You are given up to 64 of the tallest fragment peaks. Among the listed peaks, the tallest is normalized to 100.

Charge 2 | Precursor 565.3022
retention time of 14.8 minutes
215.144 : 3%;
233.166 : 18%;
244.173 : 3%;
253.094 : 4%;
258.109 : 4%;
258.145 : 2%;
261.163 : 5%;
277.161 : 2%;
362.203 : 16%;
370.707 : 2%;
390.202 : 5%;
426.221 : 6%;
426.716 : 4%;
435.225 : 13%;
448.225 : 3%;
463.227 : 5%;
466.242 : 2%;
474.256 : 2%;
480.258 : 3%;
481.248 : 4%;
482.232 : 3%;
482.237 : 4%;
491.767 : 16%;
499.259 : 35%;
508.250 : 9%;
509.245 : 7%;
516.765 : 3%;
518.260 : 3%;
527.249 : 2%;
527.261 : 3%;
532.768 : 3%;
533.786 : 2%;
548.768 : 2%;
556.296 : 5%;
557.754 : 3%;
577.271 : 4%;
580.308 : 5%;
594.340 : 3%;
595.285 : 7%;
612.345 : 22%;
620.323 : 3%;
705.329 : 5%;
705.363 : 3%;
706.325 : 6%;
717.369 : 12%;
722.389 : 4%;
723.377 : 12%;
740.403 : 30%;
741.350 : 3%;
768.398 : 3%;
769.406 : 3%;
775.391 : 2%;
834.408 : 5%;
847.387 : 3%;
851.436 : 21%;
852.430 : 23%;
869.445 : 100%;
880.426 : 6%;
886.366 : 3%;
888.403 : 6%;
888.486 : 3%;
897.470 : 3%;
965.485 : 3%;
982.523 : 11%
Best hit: FIEQIHSQK
Probability: 99%
Competing matches: none
Modified residues: none
Chemical formula: C51H80N14O15
Backbone bonds with an ion: 6 of 8
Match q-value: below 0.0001
Residues the ladder does not order: S7-K9
Fragment matches:
233.166  a2
258.109  internal EQ
258.145  y2-NH3
261.163  b2
362.203  y3
370.707  y6++
390.202  b3
426.221  y7-H2O++
426.716  y7-NH3++
435.225  y7++
466.242  internal QIHS
481.248  y4-H2O
482.237  y4-NH3
491.767  y8++
499.259  y4
508.250  internal EQIH
518.260  b4
556.296  p-H2O++
594.340  y5-H2O
612.345  y5
722.389  y6-H2O
723.377  y6-NH3
740.403  y6
768.398  b6
851.436  y7-H2O
852.430  y7-NH3
869.445  y7
965.485  b8-H2O
982.523  y8

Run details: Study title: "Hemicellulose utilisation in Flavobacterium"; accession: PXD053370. Derived from Flavobacterium sp. F52. Experimental condition: strain: DSM2064 (UW101); material: whole cells; medium: minimal A medium with xyloglucan. Protease: trypsin. Acquisition instrument: Orbitrap Fusion.